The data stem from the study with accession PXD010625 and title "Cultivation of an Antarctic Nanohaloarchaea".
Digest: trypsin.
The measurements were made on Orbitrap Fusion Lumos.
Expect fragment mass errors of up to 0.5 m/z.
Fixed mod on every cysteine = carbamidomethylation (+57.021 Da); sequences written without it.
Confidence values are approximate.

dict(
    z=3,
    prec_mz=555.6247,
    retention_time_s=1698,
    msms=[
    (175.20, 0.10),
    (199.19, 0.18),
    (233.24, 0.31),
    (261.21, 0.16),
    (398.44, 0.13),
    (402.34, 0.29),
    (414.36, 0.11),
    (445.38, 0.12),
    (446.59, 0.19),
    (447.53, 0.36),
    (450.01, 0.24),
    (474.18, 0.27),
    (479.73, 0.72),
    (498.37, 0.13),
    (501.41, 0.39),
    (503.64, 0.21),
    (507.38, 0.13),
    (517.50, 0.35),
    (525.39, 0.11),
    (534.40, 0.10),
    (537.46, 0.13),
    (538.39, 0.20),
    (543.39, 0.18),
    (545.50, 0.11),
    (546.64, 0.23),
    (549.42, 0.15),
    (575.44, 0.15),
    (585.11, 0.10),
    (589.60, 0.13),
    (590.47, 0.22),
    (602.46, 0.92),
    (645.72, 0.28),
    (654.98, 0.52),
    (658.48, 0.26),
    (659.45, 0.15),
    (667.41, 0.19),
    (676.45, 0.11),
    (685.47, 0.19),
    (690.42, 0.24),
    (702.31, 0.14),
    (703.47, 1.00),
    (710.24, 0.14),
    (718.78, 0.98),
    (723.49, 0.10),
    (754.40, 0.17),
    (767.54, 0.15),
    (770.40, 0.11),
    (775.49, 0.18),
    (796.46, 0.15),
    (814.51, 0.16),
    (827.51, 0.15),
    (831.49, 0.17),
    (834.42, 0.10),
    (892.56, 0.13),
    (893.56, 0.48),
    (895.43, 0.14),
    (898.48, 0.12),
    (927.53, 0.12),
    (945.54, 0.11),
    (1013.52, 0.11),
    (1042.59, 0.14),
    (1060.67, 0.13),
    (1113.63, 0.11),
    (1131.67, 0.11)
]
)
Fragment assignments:
* 175.20 = y1
* 233.24 = a2
* 261.21 = b2
* 402.34 = y3
* 445.38 = b4-H2O
* 501.41 = y4
* 534.40 = b5
* 602.46 = y5
* 685.47 = y6-H2O
* 703.47 = y6
* 831.49 = y7
* 834.42 = b8
* 945.54 = y8
* 1060.67 = y9
* 1131.67 = y10
Leading candidate: IFTTAADNQTTVQVR
Match confidence: 0.99
Alternative assignments: nothing close
Mods: none | Precursor error: -0.4 ppm | Cleavages seen: 10 of 14 | Neutral mass: 1663.852 Da | Order not fixed by the main ion series: I1-F2, T3-A5, Q13-V14